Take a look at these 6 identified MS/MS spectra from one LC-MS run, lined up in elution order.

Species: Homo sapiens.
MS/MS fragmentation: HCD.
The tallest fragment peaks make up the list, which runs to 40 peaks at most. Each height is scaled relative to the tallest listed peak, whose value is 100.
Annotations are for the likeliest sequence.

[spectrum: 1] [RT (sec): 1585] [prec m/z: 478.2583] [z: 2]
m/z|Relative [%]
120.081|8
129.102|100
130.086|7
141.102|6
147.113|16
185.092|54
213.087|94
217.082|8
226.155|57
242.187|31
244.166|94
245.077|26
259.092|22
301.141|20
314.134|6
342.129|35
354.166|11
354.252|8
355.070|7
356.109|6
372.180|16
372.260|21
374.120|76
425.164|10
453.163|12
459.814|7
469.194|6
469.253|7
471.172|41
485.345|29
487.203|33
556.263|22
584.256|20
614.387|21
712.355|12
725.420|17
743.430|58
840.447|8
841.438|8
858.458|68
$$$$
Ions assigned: {"129.102": "y1-H2O", "130.086": "y1-NH3", "147.113": "y1", "185.092": "a2", "213.087": "b2", "217.082": "DE-CO internal", "226.155": "y2-H2O", "242.187": "LK internal", "244.166": "y2", "245.077": "DE internal", "259.092": "EE internal", "314.134": "a3", "342.129": "b3", "354.166": "EEL-H2O internal", "354.252": "y3-H2O", "356.109": "DEE-H2O internal", "372.180": "EEL internal", "372.260": "y3", "374.120": "DEE internal", "453.163": "b4-H2O", "469.253": "p-H2O++", "471.172": "b4", "485.345": "y4", "487.203": "DEEL internal", "556.263": "a5", "584.256": "b5", "614.387": "y5", "712.355": "b6", "725.420": "y6-H2O", "743.430": "y6", "840.447": "y7-H2O", "841.438": "y7-NH3", "858.458": "y7"}
Putative peptide: PDEELKPK
Conf.: very high
Could also be: n/a
Error: -0.2 ppm
Protein's organism: Homo sapiens

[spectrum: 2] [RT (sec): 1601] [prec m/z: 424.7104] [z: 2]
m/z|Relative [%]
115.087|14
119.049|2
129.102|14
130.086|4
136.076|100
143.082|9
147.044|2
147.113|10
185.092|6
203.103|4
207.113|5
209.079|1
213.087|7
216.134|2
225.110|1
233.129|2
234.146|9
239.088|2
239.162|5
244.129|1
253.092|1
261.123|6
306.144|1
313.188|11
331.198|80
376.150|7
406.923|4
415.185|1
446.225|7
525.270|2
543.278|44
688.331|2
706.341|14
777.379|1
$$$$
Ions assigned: {"115.087": "a2", "129.102": "y1-H2O", "130.086": "y1-NH3", "136.076": "immonium Y", "143.082": "b2", "147.113": "y1", "185.092": "PS internal", "213.087": "PD internal", "216.134": "y2-H2O", "233.129": "YP-CO internal", "234.146": "y2", "261.123": "YP internal", "306.144": "b3", "313.188": "y3-H2O", "331.198": "y3", "376.150": "YPD internal", "446.225": "y4", "525.270": "y5-H2O", "543.278": "y5", "688.331": "y6-H2O", "706.341": "y6", "777.379": "y7"}
Putative peptide: AAYPDPSK
Conf.: very high
Could also be: n/a
Error: -1.6 ppm
Protein's organism: Homo sapiens

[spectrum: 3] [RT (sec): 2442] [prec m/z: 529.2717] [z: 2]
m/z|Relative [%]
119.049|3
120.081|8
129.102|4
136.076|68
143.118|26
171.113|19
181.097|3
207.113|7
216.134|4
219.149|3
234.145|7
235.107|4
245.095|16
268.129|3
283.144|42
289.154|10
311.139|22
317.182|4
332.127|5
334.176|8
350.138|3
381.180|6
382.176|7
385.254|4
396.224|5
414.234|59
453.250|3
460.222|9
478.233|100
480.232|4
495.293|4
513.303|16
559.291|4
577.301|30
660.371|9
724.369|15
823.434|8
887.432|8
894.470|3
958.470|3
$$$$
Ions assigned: {"120.081": "immonium F", "129.102": "y1-H2O", "136.076": "immonium Y", "143.118": "a2", "171.113": "b2", "207.113": "AY-CO internal", "216.134": "y2-H2O", "234.145": "y2", "235.107": "AY internal", "245.095": "PM[+15.9949] internal", "283.144": "YF-CO internal", "289.154": "y5++", "311.139": "YF internal", "317.182": "y3-CH4SO", "332.127": "PM[+15.9949]S internal", "334.176": "b3", "381.180": "y3", "382.176": "AYF internal", "414.234": "y4-CH4SO", "460.222": "y4-H2O", "478.233": "y4", "513.303": "y5-CH4SO", "559.291": "y5-H2O", "577.301": "y5", "660.371": "y6-CH4SO", "724.369": "y6", "823.434": "y7-CH4SO", "887.432": "y7", "894.470": "y8-CH4SO", "958.470": "y8"}
Putative peptide: VAYFVPM[+15.9949]SK
Conf.: very high
Could also be: n/a
Error: -2.4 ppm
Protein's organism: Homo sapiens

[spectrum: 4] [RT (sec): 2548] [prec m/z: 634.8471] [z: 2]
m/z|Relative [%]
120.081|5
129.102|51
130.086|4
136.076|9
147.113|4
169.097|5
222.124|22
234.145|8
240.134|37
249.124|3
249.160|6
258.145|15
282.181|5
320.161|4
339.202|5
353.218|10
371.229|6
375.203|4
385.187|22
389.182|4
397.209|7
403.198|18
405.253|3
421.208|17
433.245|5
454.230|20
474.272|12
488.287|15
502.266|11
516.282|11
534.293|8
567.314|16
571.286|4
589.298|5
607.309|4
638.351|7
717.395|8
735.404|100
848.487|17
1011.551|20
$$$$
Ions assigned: {"129.102": "y1-H2O", "130.086": "y1-NH3", "136.076": "immonium Y", "147.113": "y1", "169.097": "PA internal", "234.145": "y2", "240.134": "b2-H2O", "258.145": "b2", "282.181": "LPA internal", "339.202": "PALG internal", "397.209": "y3", "403.198": "b3-H2O", "405.253": "KYL internal", "421.208": "b3", "454.230": "y4", "502.266": "PALGY internal", "516.282": "b4-H2O", "534.293": "b4", "567.314": "y5", "589.298": "PALGYS internal", "638.351": "y6", "717.395": "y7-H2O", "735.404": "y7", "848.487": "y8", "1011.551": "y9"}
Putative peptide: EKYLPALGYSK
Conf.: very high
Could also be: n/a
Error: -1.3 ppm
Protein's organism: Homo sapiens

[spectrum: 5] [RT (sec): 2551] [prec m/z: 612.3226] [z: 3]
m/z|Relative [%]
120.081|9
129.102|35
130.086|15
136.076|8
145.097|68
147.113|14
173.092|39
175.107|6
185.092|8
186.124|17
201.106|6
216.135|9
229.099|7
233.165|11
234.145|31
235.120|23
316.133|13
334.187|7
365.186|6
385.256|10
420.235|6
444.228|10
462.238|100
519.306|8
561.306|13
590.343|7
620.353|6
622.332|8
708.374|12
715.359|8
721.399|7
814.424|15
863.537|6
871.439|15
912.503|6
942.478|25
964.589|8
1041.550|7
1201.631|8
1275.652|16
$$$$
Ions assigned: {"120.081": "immonium F", "129.102": "y1-H2O", "130.086": "y1-NH3", "136.076": "immonium Y", "145.097": "a2", "147.113": "y1", "173.092": "b2", "186.124": "GK internal", "201.106": "PM-CO internal", "216.135": "y2-H2O", "229.099": "PM internal", "234.145": "y2", "235.120": "PH internal", "316.133": "PMS internal", "334.187": "PHV internal", "365.186": "y3", "420.235": "GKPH internal", "444.228": "y4-H2O", "462.238": "y4", "561.306": "y5", "708.374": "y6", "715.359": "PHVAYF internal", "871.439": "y7", "942.478": "y8", "1041.550": "y9", "1275.652": "y11"}
Putative peptide: TATTGKPHVAYFVPMSK
Conf.: very high
Could also be: n/a
Error: +0.7 ppm
Protein's organism: Homo sapiens

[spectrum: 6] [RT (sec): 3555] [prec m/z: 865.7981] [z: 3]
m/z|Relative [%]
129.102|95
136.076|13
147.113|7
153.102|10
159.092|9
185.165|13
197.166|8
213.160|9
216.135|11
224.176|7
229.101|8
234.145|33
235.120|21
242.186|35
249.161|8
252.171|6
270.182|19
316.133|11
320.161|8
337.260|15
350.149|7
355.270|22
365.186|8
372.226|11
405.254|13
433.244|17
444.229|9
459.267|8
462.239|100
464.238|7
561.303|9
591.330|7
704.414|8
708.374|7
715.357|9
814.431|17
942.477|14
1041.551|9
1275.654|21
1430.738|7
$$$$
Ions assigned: {"129.102": "y1-H2O", "136.076": "immonium Y", "147.113": "y1", "159.092": "immonium W", "216.135": "y2-H2O", "224.176": "b2-H2O", "229.101": "PM internal", "234.145": "y2", "235.120": "PH internal", "242.186": "b2", "316.133": "PMS internal", "337.260": "b3-H2O", "350.149": "YW internal", "355.270": "b3", "365.186": "y3", "444.229": "y4-H2O", "462.239": "y4", "561.303": "y5", "591.330": "KIYW internal", "704.414": "b5", "708.374": "y6", "715.357": "PHVAYF internal", "942.477": "y8", "1041.551": "y9", "1275.654": "y11"}
Putative peptide: LKIYWGTATTGKPHVAYFVPMSK
Conf.: very high
Could also be: n/a
Error: +0.2 ppm
Protein's organism: Homo sapiens